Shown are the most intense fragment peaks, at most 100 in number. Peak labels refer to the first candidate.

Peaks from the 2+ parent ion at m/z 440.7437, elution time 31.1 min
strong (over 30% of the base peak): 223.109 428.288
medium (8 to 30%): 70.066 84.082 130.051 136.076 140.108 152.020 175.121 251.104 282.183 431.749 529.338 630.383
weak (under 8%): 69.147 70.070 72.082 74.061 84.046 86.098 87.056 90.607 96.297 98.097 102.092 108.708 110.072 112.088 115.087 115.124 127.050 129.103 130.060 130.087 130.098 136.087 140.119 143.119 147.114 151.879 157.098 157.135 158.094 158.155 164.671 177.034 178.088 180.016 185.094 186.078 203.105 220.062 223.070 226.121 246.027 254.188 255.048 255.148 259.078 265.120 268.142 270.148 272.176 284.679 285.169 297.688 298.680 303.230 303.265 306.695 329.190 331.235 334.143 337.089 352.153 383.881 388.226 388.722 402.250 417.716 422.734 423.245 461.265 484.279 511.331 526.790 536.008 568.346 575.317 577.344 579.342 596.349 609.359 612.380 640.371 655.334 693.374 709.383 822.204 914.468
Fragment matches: 70.07 Imm-P | 74.06 Imm-T | 84.08 Imm-K-NH3 | 129.10 y1-H2O | 130.09 y1-NH3 | 136.08 Imm-Y | 147.11 y1 | 185.09 TT-H2O internal | 203.11 TT internal | 223.11 a2 | 251.10 b2 | 254.19 PK(+56.03)-CO internal | 265.12 YT internal | 282.18 PK(+56.03) internal | 306.70 y5-H2O²⁺ | 331.24 y2 | 334.14 b3-H2O | 352.15 b3 | 388.23 y6-H2O²⁺ | 428.29 y3 | 484.28 TTPK(+56.03) internal | 511.33 y4-H2O | 529.34 y4 | 612.38 y5-H2O | 630.38 y5
Sequence: SYTTPK(+56.03)K (90%)
Modified residues: propionylation on K6
Error: +3.0 ppm
Share of listed intensity explained: 58%
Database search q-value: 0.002

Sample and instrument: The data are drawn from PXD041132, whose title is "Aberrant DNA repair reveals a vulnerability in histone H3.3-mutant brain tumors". The sample comes from Homo sapiens. The sample: strain: U2OS; material: cells (histone gel bands from total extract). Proteins were subjected to digestion with trypsin. Fragment spectra were generated by HCD and measured on Q Exactive HF.